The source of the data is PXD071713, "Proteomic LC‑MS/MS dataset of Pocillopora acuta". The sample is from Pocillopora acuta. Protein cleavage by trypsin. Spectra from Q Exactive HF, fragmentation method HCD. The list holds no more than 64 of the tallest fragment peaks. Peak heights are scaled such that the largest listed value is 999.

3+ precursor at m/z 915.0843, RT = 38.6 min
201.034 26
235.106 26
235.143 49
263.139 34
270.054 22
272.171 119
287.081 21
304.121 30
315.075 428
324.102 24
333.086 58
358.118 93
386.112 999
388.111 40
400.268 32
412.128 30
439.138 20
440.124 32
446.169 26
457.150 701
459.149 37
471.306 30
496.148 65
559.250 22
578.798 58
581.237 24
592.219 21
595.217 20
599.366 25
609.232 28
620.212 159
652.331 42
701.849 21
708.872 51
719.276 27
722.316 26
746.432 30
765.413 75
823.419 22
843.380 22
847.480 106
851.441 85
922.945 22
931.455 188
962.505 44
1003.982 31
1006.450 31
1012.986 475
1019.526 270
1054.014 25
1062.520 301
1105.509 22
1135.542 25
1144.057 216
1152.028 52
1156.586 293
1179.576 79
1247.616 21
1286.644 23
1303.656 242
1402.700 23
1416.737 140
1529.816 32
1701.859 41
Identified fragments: {"y2 +PR": 272.171, "y3 +K": 400.268, "y4 +A": 471.306, "y5 +Q": 599.366, "y6 +F": 746.432, "y7 +T": 847.480, "y8 +D": 962.505, "y9 +G": 1019.526, "y10 +H": 1156.586, "y10^2": 578.798, "y11 +F": 1303.656, "y11^2": 652.331, "y12 +L": 1416.737, "y12^2": 708.872, "y13 +I": 1529.816, "y13^2": 765.413, "y15 +GD": 1701.859, "y15^2": 851.441, "y16^2 +C[+57.0215]": 931.455, "y17^2 +Y": 1012.986, "y18^2 +V": 1062.520, "y19^2 +Y": 1144.057, "y20^2 +A": 1179.576, "b2 +C[+39.9949]G": 201.034, "b3 +N": 315.075, "b4 +A": 386.112, "b5 +A": 457.150, "b6 +Y": 620.212, "b7 +V": 719.276, "y11-NH3": 1286.644, "y16-NH3^2": 922.945, "y17-H2O^2": 1003.982, "y18-NH3^2": 1054.014, "y19-NH3^2": 1135.542, "b5-H2O": 439.138, "b5-NH3": 440.124, "a3": 287.081, "a4": 358.118, "a6": 592.219, "int AY": 235.106, "int YV-CO": 235.143, "int YV": 263.139, "int YC[+57.0215]": 324.102, "int C[+57.0215]GD": 333.086, "int C[+57.0215]GDI": 446.169, "int YC[+57.0215]GD": 496.148}
Hits:
#1 C[+39.9949]GNAAYVYC[+57.0215]GDILFHGDTFQAKPR, 75%
#2 anything else, 25%